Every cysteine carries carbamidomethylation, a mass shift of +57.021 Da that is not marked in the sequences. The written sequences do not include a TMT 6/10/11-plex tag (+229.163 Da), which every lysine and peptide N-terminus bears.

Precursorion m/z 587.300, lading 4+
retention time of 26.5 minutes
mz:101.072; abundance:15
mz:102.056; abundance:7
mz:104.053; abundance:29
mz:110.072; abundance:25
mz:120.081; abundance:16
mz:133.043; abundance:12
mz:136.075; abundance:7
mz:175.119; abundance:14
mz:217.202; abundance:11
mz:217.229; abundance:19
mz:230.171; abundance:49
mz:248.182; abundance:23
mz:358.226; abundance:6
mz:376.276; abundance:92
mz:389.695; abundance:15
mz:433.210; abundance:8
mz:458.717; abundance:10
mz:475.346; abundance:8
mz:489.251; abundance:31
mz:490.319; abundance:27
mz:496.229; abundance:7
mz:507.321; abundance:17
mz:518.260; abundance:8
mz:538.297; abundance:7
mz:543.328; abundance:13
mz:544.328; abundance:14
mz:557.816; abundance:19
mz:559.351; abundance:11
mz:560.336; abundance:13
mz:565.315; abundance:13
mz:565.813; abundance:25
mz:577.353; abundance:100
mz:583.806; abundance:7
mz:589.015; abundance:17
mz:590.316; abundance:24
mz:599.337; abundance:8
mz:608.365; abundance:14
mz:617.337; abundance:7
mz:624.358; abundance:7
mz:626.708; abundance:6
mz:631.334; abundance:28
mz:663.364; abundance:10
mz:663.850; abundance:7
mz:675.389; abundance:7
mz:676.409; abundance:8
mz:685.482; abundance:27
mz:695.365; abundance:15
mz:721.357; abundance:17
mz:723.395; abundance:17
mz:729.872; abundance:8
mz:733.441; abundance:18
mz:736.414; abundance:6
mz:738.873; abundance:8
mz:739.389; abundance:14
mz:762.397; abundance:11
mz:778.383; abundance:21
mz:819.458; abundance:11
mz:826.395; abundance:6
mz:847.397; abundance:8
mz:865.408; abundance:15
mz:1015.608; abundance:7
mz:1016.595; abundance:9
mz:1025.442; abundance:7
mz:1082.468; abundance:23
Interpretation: GRPM(ox)VISSGMQSM(ox)DTMK - low, 60%; else GRPMVISSGM(ox)QSM(ox)DTMK - very low, 30%
Precursor neutral mass: 2345.171 Da
What each peak is (best match):
ion	m/z
y1	376.276
y2	507.321
y3	608.365
y4	723.395
b9^2	565.813
b10^2	631.334
b11^2	695.365
b12^2	738.873
b12-H2O^2	729.872
Imm-Q	101.072
Imm-M	104.053
tag ion	230.171

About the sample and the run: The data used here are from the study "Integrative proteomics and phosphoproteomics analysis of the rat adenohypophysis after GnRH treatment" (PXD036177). The sample is from Rattus norvegicus. Sample details: material: adenohypophysis; multiplexed conditions: negative control and GnRH (gonadorelin) treated. Digestion: trypsin. Data were collected with HCD fragmentation on Q Exactive HF.